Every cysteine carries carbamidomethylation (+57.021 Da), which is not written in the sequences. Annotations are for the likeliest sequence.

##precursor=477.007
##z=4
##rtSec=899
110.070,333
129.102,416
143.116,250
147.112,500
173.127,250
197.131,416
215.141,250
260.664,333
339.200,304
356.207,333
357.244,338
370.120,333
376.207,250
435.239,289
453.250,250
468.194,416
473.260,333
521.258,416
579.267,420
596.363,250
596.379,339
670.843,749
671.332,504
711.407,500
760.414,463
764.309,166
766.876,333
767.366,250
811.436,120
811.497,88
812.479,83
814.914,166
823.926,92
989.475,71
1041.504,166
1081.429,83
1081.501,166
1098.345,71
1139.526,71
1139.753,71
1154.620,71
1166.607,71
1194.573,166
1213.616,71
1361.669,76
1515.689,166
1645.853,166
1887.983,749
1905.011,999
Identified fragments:
- imm H, 110.07
- y1-H2O, 129.10
- y1, 147.11
- b7++, 376.21
- b4-NH3, 435.24
- y9++, 521.26
- y12++, 670.84
- y6, 760.41
- b14++, 766.88
- b15-NH3++, 814.91
- y9, 1041.50
- y10, 1154.62
- b14-NH3, 1515.69
- parent, 1905.01
Peptide matches:
#1 KVHSLGELSGHEEELIK: 90%
Modifications: none
Elemental formula: C83H137N23O28
Theoretical neutral mass: 1904.0003 Da
Explained intensity: 39%
Backbone bonds with an ion: 6 of 16
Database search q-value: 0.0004
Observed mass: 1903.999 Da
Order not fixed by the main ion series: K1-L5, G6-E7, S9-H11

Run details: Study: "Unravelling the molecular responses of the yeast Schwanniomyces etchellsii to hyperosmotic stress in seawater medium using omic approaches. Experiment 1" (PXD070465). Experimental condition: organism: Schwanniomyces etchellsii; strain: CECT 11406; material: yeast cells. The enzyme used for digestion was trypsin. Analysis was carried out on TripleTOF 6600+.